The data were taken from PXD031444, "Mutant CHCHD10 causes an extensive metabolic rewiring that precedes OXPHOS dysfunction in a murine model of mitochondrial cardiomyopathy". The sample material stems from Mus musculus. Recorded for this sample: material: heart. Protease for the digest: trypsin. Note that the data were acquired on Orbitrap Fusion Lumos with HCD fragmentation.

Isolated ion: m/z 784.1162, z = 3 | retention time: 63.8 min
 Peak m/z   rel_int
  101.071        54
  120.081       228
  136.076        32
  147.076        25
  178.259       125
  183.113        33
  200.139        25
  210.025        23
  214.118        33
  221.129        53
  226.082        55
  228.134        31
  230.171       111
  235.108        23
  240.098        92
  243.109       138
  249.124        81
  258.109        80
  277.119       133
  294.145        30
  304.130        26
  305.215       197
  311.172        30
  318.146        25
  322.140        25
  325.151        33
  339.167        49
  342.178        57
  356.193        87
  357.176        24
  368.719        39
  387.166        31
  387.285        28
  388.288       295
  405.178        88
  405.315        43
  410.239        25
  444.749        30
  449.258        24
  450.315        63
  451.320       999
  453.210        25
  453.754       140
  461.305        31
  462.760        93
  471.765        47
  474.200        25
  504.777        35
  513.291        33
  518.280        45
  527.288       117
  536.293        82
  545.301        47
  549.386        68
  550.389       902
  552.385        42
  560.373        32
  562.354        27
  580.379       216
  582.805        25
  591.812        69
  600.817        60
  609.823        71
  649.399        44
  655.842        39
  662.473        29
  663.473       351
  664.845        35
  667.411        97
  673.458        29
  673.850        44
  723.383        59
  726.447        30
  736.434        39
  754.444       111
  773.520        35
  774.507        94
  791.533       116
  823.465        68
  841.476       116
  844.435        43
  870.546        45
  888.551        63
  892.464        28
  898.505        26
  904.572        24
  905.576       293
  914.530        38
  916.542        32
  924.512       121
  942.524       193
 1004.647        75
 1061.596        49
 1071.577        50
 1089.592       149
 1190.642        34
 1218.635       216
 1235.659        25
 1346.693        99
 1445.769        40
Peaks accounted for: 451.32 is y1 +K(+304.21), 550.39 is y2 +V, 663.47 is y3 +L, 791.53 is y4 +Q, 905.58 is y5 +N, 1004.65 is y6 +V, 580.38 is b2 +K(+304.21)F, 667.41 is b3 +S, 754.44 is b4 +S, 841.48 is b5 +S, 942.52 is b6 +T, 471.77 is b6^2+, 1089.59 is b7 +F, 545.30 is b7^2+, 1218.64 is b8 +E, 609.82 is b8^2+, 1346.69 is b9 +Q, 673.85 is b9^2+, 1445.77 is b10 +V, 723.38 is b10^2+, 844.44 is b12^2+ +NQ, 773.52 is y4-H2O, 774.51 is y4-NH3, 888.55 is y5-NH3, 649.40 is b3-H2O, 736.43 is b4-H2O, 368.72 is b4-H2O^2+, 823.47 is b5-H2O, 924.51 is b6-H2O, 462.76 is b6-H2O^2+, 1071.58 is b7-H2O, 536.29 is b7-H2O^2+, 600.82 is b8-H2O^2+, 664.85 is b9-H2O^2+, 892.46 is b13-NH3^2+, 405.32 is a1, 552.39 is a2, 726.45 is a4, 914.53 is a6, 1061.60 is a7, 1190.64 is a8, 200.14 is internal QV-CO, 214.12 is internal VN, 221.13 is internal TF-CO, 228.13 is internal QV, 235.11 is internal FS, 240.10 is internal EQ-H2O, 243.11 is internal NQ, 249.12 is internal TF, 258.11 is internal EQ, 277.12 is internal FE, 304.13 is internal FSS-H2O, 322.14 is internal FSS, 339.17 is internal EQV-H2O, 342.18 is internal QVN, 356.19 is internal NQL, 357.18 is internal EQV, 387.17 is internal FEQ-H2O, 405.18 is internal FEQ, 101.07 is immonium Q, 120.08 is immonium F, 305.22 is cleaved tag
Sequences that fit:
1. K(+304.21)FSSSTFEQVNQLVK(+304.21) (very likely)
Molecular formula: C94[13C]14H174N22[15N]4O31
Calculated monoisotopic mass: 2349.3189 Da
Precursor error: +3.3 ppm
Intensity explained: 78%
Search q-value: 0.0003
Protein match: Vitamin D-binding protein (Gc, P21614)
Protein positions: 51-65
Precursor neutral mass: 2349.327 Da
Residues the ladder does not order: K1-F2